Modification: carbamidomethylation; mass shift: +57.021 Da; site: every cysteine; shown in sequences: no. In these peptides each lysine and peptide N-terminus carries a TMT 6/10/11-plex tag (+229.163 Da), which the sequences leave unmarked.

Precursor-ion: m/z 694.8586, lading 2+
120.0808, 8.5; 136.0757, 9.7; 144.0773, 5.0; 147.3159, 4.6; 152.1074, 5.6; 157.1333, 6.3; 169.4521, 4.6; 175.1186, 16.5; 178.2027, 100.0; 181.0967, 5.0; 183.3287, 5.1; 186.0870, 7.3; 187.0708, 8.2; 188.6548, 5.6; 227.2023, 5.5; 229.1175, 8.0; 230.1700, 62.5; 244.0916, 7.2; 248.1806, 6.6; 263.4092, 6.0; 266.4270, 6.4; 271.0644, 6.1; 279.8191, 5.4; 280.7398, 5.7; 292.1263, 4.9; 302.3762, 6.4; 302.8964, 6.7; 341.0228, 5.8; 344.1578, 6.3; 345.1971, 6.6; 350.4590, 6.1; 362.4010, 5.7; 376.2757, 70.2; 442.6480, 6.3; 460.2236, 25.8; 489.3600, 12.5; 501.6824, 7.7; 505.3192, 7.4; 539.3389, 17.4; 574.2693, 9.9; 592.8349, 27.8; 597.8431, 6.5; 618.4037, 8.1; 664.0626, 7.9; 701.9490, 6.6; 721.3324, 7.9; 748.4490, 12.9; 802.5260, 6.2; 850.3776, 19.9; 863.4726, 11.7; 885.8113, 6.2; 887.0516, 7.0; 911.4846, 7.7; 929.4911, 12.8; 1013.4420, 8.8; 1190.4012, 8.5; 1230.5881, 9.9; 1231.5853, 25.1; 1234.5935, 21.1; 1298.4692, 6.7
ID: DDGGFEYK (prob. 99%)
Chemical formula: C57[13C]8H95N11[15N]2O20 | Calculated mass: 1387.7025 Da | Precursor error: +0.1 ppm | Backbone bonds with an ion: 6 of 7 | Protein: Coatomer subunit gamma-2 (Copg2, Q9QXK3) | Position in protein: 407-414 | Measured neutral mass: 1387.703 Da
Peak annotations: Imm-F = 120.08, Imm-Y = 136.08, cleaved tag = 230.17, b(1) = 345.20, y(1) = 376.28, b(2) = 460.22, y(2) = 539.34, b(4) = 574.27, b(5) = 721.33, b(6) = 850.38, y(6)-H2O = 911.48, y(6) = 929.49, b(7) = 1013.44

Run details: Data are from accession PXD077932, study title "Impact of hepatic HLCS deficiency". The biological source of the sample is Mus musculus. Sample details: run type: fraction series; material: liver; genotype: Hlcs floxed; time: 24 h fasted; tmt mix: eGFP-injected control and iCre-injected Hlcs liver knockout; fraction: 20. Proteins were cut into peptides with trypsin. The fragmentation method was HCD, and the measurements were made on Orbitrap Fusion Lumos.